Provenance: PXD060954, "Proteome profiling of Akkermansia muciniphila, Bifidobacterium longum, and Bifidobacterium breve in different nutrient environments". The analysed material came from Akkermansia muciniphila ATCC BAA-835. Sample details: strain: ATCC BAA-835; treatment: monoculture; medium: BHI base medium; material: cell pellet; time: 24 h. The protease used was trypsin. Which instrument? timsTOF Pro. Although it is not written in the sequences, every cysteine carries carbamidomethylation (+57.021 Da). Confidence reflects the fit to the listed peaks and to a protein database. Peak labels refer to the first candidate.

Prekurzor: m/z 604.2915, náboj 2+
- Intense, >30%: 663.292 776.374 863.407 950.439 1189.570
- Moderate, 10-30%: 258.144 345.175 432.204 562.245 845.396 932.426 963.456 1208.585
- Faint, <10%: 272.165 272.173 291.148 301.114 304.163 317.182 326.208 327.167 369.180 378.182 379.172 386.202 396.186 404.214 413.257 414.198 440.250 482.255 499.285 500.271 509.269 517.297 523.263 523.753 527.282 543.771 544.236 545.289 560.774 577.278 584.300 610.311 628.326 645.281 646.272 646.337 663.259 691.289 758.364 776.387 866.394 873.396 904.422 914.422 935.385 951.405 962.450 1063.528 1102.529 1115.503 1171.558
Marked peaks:
304.163: y2 +ER
562.245: y4 +EE
663.292: y5 +T
776.374: y6 +L
863.407: y7 +S
950.439: y8 +S
1063.528: y9 +L
560.774: y10++ +G
258.144: b3 +SGL
345.175: b4 +S
432.204: b5 +S
545.289: b6 +L
646.337: b7 +T
904.422: b9 +EE
544.236: y4-H2O
645.281: y5-H2O
646.272: y5-NH3
758.364: y6-H2O
845.396: y7-H2O
932.426: y8-H2O
523.263: y9-H2O++
523.753: y9-NH3++
1102.529: y10-H2O
327.167: b4-H2O
414.198: b5-H2O
527.282: b6-H2O
628.326: b7-H2O
317.182: a4
404.214: a5
517.297: a6
Candidate: SGLSSLTEEER
Certainty: very strong, 99%
Elemental formula: C48H82N14O22
Calculated monoisotopic mass: 1206.5728 Da
Precursor mass error: -3.6 ppm
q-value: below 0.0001
From protein: Rhomboid family protein (Amuc_0787, B2UQ86)
Precursor neutral mass: 1206.568 Da
Residues the ladder does not order: E10-R11